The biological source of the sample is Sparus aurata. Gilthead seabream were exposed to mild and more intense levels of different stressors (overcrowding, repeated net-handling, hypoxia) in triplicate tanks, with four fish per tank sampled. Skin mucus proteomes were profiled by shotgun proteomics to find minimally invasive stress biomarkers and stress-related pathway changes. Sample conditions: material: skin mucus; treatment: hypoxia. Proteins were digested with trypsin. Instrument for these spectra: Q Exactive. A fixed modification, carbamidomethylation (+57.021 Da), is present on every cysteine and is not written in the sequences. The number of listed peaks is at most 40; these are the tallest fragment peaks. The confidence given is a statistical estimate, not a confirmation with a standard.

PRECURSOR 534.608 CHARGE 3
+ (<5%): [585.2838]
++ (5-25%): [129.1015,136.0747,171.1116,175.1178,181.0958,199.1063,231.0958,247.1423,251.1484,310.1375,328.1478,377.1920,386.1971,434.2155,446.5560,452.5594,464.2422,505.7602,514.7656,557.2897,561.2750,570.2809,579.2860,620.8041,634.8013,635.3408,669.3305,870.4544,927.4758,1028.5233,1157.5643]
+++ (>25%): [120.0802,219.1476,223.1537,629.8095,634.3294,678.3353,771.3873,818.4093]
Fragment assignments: 175.1178 [y1] | 434.2155 [y3] | 634.3294 [y5] | 771.3873 [y6] | 386.1971 [y6++] | 870.4544 [y7] | 927.4758 [y8] | 464.2422 [y8++] | 1028.5233 [y9] | 514.7656 [y9++] | 1157.5643 [y10] | 579.2860 [y10++] | 629.8095 [y11++] | 678.3353 [y12++] | 452.5594 [y12+++] | 247.1423 [b2] | 377.1920 [y6-H2O++] | 505.7602 [y9-H2O++] | 570.2809 [y10-H2O++] | 620.8041 [y11-H2O++] | 669.3305 [y12-H2O++] | 219.1476 [a2] | 171.1116 [internal PT-CO] | 181.0958 [internal PT-H2O] | 199.1063 [internal PT] | 231.0958 [internal TE] | 310.1375 [internal PTE-H2O] | 328.1478 [internal PTE] | 585.2838 [internal PTETGV] | 120.0802 [immonium F]
Candidate: FVPTETGVHTVCVR
Match probability: 99%
Modified residues: only the fixed ones | Calculated monoisotopic mass: 1600.8032 Da | Bonds covered: 10 of 13 | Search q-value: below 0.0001 | Protein match: Filamin A (flna, A0A671TIY6) | Position in protein: 2155-2168 | Stretches of unproven order: F1-V2, T10-V11, C12-V13